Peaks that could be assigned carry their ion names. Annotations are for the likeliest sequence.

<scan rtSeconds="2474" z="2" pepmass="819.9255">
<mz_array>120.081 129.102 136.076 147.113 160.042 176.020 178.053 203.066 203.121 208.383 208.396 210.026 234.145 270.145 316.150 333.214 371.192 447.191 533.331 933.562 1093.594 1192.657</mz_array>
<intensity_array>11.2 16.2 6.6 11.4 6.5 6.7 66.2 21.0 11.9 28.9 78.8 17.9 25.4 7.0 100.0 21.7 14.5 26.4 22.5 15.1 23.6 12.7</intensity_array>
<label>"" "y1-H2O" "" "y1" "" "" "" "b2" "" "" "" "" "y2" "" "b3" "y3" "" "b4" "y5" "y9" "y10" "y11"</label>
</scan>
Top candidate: SDLMVC(+57.02)LSTVSIVSK
Conf.: 0.99
Mass error: -0.2 ppm
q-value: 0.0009
Order not fixed by the main ion series: S1-D2, L7-V10, S11-I12

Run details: The sample under study is from Macrostomum lignano. Sample details: strain: DV1; material: adhesive footprints. Digested with trypsin. The spectra come from Q Exactive, and fragmentation was by HCD.